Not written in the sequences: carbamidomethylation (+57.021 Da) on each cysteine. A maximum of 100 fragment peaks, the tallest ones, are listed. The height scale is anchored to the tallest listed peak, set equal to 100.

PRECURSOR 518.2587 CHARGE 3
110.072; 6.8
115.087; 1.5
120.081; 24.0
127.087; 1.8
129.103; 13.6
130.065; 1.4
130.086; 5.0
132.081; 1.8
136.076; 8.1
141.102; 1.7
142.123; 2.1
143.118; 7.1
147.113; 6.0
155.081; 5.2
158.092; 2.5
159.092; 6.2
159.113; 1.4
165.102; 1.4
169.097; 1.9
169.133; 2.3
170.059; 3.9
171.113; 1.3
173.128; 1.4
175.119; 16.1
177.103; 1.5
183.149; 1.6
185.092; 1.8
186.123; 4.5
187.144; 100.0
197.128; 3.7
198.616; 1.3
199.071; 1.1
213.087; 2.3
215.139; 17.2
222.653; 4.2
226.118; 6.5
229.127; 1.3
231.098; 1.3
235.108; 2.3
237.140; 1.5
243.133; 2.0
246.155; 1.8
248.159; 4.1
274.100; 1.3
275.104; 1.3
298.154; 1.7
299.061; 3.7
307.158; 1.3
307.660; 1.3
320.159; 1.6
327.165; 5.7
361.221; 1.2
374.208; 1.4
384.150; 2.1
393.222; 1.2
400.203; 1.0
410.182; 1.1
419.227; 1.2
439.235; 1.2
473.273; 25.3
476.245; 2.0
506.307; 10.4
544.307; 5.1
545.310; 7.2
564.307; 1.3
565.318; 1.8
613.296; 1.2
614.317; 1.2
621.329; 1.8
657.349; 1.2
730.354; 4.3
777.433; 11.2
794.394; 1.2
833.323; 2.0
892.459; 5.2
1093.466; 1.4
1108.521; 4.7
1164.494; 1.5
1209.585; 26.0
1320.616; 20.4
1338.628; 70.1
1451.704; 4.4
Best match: TLETSEDRDLFAR
How sure: 99%
PTMs: none | Mass error: +0.9 ppm | Bonds covered: 11 of 12 | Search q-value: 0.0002
Matched peaks: 120.081 is imm F; 158.092 is y1-NH3; 175.119 is y1; 187.144 is a2; 197.128 is b2-H2O; 213.087 is int ET-H2O; 215.139 is b2; 229.127 is y2-NH3; 231.098 is int ET; 243.133 is int LE; 246.155 is y2; 393.222 is y3; 506.307 is y4; 621.329 is y5; 777.433 is y6; 892.459 is y7; 1108.521 is y9; 1209.585 is y10; 1320.616 is y11-H2O; 1338.628 is y11; 1451.704 is y12

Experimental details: Organism: Verticillium dahliae JR2. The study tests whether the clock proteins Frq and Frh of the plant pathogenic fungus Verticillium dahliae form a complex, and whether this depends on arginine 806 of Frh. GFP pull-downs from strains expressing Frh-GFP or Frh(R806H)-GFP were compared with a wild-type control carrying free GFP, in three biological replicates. The sample: strain: JR2; material: mycelium; medium: simulated xylem medium; time: 2 days; extract: GFP pull-down eluate. Proteins were digested with trypsin. The instrument used was Q Exactive HF. These are deconvoluted peaks, so an ion of higher charge, the precursor included, can appear at its 1+ m/z.